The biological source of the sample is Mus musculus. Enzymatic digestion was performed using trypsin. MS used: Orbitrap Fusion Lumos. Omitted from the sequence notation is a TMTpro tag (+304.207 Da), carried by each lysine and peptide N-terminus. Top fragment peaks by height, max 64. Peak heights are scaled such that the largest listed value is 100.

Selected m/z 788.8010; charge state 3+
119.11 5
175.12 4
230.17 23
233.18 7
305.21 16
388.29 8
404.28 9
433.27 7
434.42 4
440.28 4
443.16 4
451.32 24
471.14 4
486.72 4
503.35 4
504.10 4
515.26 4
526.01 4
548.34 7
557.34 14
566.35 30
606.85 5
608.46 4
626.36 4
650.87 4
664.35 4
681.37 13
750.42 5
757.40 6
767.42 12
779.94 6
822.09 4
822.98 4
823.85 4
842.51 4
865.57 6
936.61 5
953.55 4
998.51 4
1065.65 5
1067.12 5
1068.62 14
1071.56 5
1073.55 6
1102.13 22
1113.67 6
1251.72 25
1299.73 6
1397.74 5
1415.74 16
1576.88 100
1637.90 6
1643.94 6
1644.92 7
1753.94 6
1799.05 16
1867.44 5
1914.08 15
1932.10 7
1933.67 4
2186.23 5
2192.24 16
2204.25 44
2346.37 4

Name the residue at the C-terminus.
K, lysine.

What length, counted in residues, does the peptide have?
It has 10 residues.

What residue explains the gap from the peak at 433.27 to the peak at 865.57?
Gap 432.30: lysine (K) with a TMTpro tag, residue mass 432.30.

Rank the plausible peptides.
QKAEADKN(deam)DK
How sure: 0.99

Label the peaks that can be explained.
whole tag (305.21), b1 (433.27), y1 (451.32), y2-H2O (548.34), y4^2 (557.34), y2 (566.35), b6^2 (626.36), y3-NH3 (664.35), y3 (681.37), y8^2 (750.42), b7^2 (842.51), b2 (865.57), b3 (936.61), b4 (1065.65), y4 (1113.67), b6 (1251.72), y6 (1299.73), b8 (1799.05), b9 (1914.08), y9 (1932.10)